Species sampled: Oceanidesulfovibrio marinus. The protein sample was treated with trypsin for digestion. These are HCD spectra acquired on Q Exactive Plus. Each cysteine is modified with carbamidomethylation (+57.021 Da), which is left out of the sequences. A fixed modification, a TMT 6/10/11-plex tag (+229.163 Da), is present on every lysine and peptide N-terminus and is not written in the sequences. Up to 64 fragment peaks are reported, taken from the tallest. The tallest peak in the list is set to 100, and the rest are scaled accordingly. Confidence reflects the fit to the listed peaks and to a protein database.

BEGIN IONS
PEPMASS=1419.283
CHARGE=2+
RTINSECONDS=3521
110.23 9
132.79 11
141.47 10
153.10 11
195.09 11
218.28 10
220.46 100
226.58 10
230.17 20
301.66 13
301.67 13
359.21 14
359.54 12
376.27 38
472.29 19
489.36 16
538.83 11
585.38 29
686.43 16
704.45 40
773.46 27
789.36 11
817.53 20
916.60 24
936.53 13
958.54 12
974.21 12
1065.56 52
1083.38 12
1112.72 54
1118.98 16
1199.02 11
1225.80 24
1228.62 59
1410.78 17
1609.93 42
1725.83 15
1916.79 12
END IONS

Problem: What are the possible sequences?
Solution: ELLTSYEYPGDDIPVVLGSALK
Estimated confidence: firm, 99%
Next best: none found

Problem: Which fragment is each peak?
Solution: 230.17 cleaved tag, 359.21 b1, 376.27 y1, 472.29 b2, 489.36 y2, 585.38 b3, 686.43 b4, 704.45 y5, 773.46 b5, 817.53 y6, 916.60 y7, 936.53 b6, 1065.56 b7, 1112.72 y9, 1225.80 y10, 1228.62 b8, 1609.93 y14, 1725.83 b13

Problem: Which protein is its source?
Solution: Elongation factor Tu (tuf, A0ABX6NCX7), residues 156 to 177.

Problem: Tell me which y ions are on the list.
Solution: y1, y2, y5, y6, y7, y9, y10 and y14.

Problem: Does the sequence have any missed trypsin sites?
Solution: No, none.